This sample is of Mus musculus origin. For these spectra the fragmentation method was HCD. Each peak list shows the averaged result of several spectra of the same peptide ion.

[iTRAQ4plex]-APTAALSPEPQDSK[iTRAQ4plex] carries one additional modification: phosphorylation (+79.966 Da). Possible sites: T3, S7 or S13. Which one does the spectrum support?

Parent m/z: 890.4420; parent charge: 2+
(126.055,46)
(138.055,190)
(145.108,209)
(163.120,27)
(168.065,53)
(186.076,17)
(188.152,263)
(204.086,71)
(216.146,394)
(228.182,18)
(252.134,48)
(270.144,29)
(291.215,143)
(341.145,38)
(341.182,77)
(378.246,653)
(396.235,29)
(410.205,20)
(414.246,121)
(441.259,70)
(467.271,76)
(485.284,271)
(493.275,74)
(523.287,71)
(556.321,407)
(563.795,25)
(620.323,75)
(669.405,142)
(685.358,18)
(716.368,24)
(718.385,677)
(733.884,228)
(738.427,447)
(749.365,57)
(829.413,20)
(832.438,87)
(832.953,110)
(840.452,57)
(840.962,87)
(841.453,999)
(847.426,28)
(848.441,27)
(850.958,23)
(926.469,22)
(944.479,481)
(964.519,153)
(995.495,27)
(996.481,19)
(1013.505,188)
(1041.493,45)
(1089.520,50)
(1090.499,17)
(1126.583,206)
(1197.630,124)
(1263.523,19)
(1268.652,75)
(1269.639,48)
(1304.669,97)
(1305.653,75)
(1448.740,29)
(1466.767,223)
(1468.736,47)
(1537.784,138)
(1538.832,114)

Placement on S7 fits b4 at 485.284, b5 at 556.321 and b6 at 669.405; placement on T3 does not. The ions y2 at 378.246, y5 at 718.385 and y7 at 944.479 fit S7 and not S13. The modification is placed on S7, which gives [iTRAQ4plex]-APTAALS[Phospho]PEPQDSK[iTRAQ4plex].

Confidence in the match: confident, 99%
Ions assigned:
291.215: y1
378.246: y2
493.275: y3
718.385: y5
847.426: y6
944.479: y7
216.146: b1
414.246: b3
485.284: b4
556.321: b5
669.405: b6
829.413: y6-H2O
926.469: y7-H2O
1013.505: y8-H3PO4
1126.583: y9-H3PO4
563.795: y9-H3PO4 2+
1197.630: y10-H3PO4
1268.652: y11-H3PO4
685.358: y12-H3PO4 2+
1466.767: y13-H3PO4
733.884: y13-H3PO4 2+
396.235: b3-H2O
467.271: b4-H2O
738.427: b7-H3PO4
964.519: b9-H3PO4
1304.669: b12-H3PO4
188.152: a1
841.453: precursor-H3PO4 2+
252.134: internal PTA-H2O
270.144: internal PTA
341.145: internal PQD
341.182: internal PTAA
145.108: intact tag
848.441: y6 iso1
1269.639: y11-H3PO4 iso1
1305.653: b12-H3PO4 iso1